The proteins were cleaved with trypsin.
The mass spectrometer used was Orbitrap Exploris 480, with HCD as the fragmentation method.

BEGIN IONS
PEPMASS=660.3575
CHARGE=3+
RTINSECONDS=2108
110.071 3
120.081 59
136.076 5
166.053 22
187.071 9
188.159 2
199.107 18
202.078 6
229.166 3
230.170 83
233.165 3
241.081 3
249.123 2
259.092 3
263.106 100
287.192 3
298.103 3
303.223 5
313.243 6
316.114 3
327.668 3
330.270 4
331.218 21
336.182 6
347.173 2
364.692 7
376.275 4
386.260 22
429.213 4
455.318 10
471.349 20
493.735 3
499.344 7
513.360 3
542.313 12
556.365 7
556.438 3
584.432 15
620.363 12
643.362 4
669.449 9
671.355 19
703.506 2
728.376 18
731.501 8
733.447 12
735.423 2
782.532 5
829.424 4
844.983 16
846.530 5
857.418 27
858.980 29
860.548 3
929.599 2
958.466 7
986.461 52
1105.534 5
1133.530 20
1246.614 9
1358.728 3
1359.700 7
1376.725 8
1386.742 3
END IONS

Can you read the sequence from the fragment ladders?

For the precursor at m/z 660.3575 in charge state 3+, the neutral mass is 1978.051 Da.

We read the y series from the C-terminus, starting from water plus a proton (19.018):
y1 166.053: +147.035 = M(+15.99)
y2 263.106: +97.053 = P
y3 620.363: +357.257 = K(+229.16)
y4 733.447: +113.084 = L/I
y5 846.530: +113.083 = L/I
Step from the last y ion to MH+: 1132.53 = a gap (residues unknown)

b fragments, read from the N-terminus, starting with one proton (1.007):
b1 331.218: +330.211 = T with the terminal +229.16
b3 542.313: +211.095 = a gap that may be N + P (this step gives no order)
b4 671.355: +129.042 = E
b5 728.376: +57.021 = G
b6 857.418: +129.042 = E
b7 986.461: +129.043 = E
b8 1133.530: +147.069 = F
b9 1246.614: +113.084 = L/I
b10 1359.700: +113.086 = L/I
Taking water and the last b ion from MH+ leaves 601.35 = a gap (residues unknown)

Putting the steps together: (tmt)-T<211.095>EGEEFLLK(tmt)PM(ox). This is not a full sequence. Mass does not tell L from I, so L stands for either.

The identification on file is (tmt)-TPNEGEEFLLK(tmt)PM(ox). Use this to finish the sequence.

Gap 211.095 -> PN (211.096)
Its calculated mass is 1978.049 Da, and the precursor gives 1978.051.

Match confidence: confident, 99%
Fragment ions: y1 166.053, y2 263.106, y3 620.363, y4 733.447, y5 846.530, b1 331.218, b3 542.313, b4 671.355, b5 728.376, b6 857.418, b7 986.461, b8 1133.530, b9 1246.614, b10 1359.700, b11++ 858.980, y2-CH4SO 199.107, y3-CH4SO 556.365, y4-CH4SO 669.449, y5-CH4SO 782.532, y6-CH4SO 929.599, a1 303.223, a4 643.362, a6 829.424, a7 958.466, a8 1105.534, int(EG) 187.071, int(EE-H2O) 241.081, int(EE) 259.092, int(EGE-H2O) 298.103, int(EGE) 316.114, int(K(tmt)P) 455.318, int(LK(tmt)) 471.349, int(LLK(tmt)) 584.432, int(FLLK(tmt)) 731.501, F immonium 120.081, tag ion 230.170